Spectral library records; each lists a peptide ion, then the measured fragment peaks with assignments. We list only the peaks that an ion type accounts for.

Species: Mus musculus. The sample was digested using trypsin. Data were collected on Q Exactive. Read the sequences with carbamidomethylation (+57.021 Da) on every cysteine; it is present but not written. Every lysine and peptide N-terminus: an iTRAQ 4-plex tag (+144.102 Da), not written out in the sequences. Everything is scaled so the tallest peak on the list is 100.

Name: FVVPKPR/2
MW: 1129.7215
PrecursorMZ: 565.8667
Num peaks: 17
120.081 9 imm(F)
145.108 56 cleaved tag
158.092 8 y1-NH3
175.119 29 y1
264.183 10 a1
272.172 14 y2
292.178 39 b1
363.251 6 a2
391.246 34 b2
462.319 7 a3
469.325 6 int(VPK)
490.315 17 b3
624.396 24 y4-NH3
641.422 100 y4
723.466 6 y5-NH3
740.490 38 y5
839.559 54 y6
Certainty: 99%

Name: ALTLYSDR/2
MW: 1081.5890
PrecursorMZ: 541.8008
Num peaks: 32
112.087 5 imm(R-NH3)
136.076 27 imm(Y)
145.108 33 cleaved tag
158.093 16 y1-NH3
175.119 100 y1
187.144 6 int(LT-CO)
188.151 25 a1
203.066 4 int(SD)
215.139 9 int(LT)
216.146 41 b1
251.102 3 int(YS)
273.119 13 y2-NH3
290.146 5 y2
301.236 7 a2
329.231 17 b2
360.151 17 y3-NH3
377.178 9 y3
402.284 3 a3
412.268 34 b3-H2O
430.278 21 b3
523.215 16 y4-NH3
525.353 14 b4-H2O
532.797 6 precursor-H2O 2+
636.299 4 y5-NH3
653.326 27 y5
706.427 4 b5
736.363 4 y6-H2O
754.373 54 y6
849.448 5 y7-H2O
850.436 3 y7-NH3
867.457 57 y7
908.487 5 b7
Certainty: 99%

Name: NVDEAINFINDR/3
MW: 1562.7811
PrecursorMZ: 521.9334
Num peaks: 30
120.081 39 imm(F)
145.108 15 cleaved tag
158.093 6 y1-NH3
175.119 45 y1
228.134 6 int(IN)
230.077 4 int(ND)
234.124 14 int(NF-CO)
259.152 18 b1
262.119 8 int(NF)
273.119 7 y2-NH3
290.146 5 y2
330.226 5 a2
358.221 17 b2
375.203 4 int(INF)
387.162 14 y3-NH3
404.189 46 y3
473.248 80 b3
500.246 4 y4-NH3
517.273 55 y4
602.291 95 b4
645.334 7 a5
655.316 5 b5-H2O
664.342 44 y5
673.328 100 b5
761.358 27 y6-NH3
778.385 69 y6
786.410 11 b6
874.443 5 y7-NH3
891.469 5 y7
900.455 9 b7
Certainty: 99%